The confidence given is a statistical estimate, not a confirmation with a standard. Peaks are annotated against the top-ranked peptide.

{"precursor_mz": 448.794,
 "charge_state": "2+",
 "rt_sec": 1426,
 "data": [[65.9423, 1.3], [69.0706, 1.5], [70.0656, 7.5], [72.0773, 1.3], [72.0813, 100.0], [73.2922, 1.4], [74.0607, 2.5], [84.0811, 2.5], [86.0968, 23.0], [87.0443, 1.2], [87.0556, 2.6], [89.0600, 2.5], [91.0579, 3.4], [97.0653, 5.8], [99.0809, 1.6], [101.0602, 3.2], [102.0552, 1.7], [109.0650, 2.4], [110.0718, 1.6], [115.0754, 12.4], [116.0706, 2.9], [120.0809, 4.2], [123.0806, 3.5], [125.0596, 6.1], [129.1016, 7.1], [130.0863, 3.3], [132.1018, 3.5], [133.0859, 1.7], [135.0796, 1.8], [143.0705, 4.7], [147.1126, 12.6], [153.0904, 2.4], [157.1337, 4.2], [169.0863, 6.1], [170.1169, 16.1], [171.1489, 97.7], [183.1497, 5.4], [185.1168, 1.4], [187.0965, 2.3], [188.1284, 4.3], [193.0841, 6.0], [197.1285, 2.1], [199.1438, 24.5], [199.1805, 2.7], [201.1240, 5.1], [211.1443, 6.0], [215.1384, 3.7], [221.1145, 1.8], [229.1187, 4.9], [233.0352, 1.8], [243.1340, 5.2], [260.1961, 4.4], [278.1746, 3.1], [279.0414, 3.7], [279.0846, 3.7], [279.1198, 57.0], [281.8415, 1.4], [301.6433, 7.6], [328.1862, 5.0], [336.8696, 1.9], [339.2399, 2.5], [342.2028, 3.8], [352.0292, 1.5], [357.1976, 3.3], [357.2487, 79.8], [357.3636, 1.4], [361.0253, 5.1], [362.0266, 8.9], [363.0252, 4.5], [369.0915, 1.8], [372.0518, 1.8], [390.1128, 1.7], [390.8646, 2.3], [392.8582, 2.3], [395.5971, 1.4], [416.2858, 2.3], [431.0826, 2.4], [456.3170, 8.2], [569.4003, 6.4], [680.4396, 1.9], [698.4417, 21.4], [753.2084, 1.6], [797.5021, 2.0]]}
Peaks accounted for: 147.1126 -> y1, 260.1961 -> y2, 357.2487 -> y3, 456.3170 -> y4, 569.4003 -> y5, 698.4417 -> y6, 199.1438 -> b2, 328.1862 -> b3, 129.1016 -> y1-H2O, 130.0863 -> y1-NH3, 339.2399 -> y3-H2O, 171.1489 -> a2, 183.1497 -> int(PL-CO), 197.1285 -> int(VP), 201.1240 -> int(VE-CO), 211.1443 -> int(PL), 215.1384 -> int(EI-CO), 229.1187 -> int(VE), 243.1340 -> int(EI), 342.2028 -> int(VEI), 70.0656 -> immonium P, 72.0813 -> immonium V, 84.0811 -> immonium K-NH3, 86.0968 -> immonium L/I, 102.0552 -> immonium E
Peptide call: VVEIVPLK
Chance of being right: 0.99
Runners-up: none close
Calculated mass: 895.5743 Da
Share of listed intensity explained: 64%
Source protein: Mucin-2 (Muc2, Q80Z19)
Residues: 3841-3848
Taxon: Mus musculus
Order taken from the database: none

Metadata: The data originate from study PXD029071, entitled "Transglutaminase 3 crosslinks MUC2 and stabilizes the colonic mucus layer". Organism: Mus musculus. Recorded for this sample: strain: C57BL/6N; material: colonic mucus, MUC2 gel band; genotype: wild type. For digestion, trypsin was used. Tandem mass spectra were obtained on Q Exactive HF by means of HCD fragmentation.